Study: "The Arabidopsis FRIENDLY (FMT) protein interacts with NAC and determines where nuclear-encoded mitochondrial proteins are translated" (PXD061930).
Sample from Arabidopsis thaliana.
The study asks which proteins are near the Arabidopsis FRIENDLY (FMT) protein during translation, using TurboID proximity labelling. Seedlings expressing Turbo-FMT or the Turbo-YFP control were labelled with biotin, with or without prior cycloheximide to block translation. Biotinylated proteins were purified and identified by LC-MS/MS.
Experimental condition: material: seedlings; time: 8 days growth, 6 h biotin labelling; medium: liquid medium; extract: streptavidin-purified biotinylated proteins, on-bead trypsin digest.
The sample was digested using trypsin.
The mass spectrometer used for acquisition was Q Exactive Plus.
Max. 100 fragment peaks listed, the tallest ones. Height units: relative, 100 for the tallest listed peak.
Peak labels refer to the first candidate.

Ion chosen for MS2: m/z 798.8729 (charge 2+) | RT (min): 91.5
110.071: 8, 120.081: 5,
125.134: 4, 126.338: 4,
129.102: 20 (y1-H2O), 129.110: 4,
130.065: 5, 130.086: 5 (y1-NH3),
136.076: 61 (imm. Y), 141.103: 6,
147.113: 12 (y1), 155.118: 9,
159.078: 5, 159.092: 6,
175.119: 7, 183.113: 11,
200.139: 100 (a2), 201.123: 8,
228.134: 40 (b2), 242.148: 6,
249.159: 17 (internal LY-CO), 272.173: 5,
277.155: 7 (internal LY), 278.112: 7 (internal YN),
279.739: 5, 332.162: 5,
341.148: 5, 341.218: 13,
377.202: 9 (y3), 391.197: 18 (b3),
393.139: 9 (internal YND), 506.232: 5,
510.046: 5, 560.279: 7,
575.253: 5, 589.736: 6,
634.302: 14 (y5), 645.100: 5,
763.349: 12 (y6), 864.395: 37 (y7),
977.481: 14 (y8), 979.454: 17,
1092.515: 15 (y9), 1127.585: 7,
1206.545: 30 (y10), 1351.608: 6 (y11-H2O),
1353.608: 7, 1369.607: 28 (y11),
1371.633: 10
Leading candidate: NLYNDITEQETEK
Reliability: firm
PTMs: none
Calculated mass: 1595.7315 Da
Explained intensity: 70%
Cleavages seen: 9 of 12
Precursor neutral mass: 1595.731 Da